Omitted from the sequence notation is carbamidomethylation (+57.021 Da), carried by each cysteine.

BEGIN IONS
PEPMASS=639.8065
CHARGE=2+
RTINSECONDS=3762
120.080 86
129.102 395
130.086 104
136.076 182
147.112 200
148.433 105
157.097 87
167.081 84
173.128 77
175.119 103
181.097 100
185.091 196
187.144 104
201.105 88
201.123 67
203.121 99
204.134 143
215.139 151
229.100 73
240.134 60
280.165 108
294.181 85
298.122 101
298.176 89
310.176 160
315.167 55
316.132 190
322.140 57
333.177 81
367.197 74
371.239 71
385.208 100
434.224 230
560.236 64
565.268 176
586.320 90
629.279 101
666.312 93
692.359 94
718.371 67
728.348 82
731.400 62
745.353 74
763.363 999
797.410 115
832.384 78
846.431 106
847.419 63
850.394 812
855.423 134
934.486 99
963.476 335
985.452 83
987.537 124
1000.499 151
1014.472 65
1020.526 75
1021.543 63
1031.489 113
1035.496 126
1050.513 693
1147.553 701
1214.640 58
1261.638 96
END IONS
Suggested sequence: MPSLSPTMTEGK
Conf.: 99%
Modifications: none
Calculated mass: 1277.5996 Da
Precursor mass error: -0.9 ppm
Matched intensity: 59%
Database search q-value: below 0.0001
Measured neutral mass: 1277.598 Da
Order not shown by the fragments: M1-P2
Labelled peaks:
147.11 y(1)
204.13 y(2)
333.18 y(3)
434.22 y(4)
565.27 y(5)
666.31 y(6)
763.36 y(7)
850.39 y(8)
963.48 y(9)
1050.51 y(10)
229.10 b(2)
316.13 b(3)
129.10 y(1)-H2O
130.09 y(1)-NH3
315.17 y(3)-H2O
745.35 y(7)-H2O
832.38 y(8)-H2O
298.12 b(3)-H2O
201.11 a(2)
157.10 internal PS-CO
167.08 internal PS-H2O
173.13 internal SL-CO
185.09 internal PS
201.12 internal SL
280.17 internal PSL-H2O
298.18 internal PSL
385.21 internal PSLS
560.24 internal PTMTE

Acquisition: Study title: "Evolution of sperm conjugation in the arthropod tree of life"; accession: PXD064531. Recorded for this sample: organism: Cuerna striata; material: spermatostyles (pooled from several males); extract: SDS-PAGE gel slice, in-gel tryptic digest; fraction: gel slice 2. Proteolytic enzyme: trypsin. Tandem mass spectra were obtained on Orbitrap Fusion Lumos.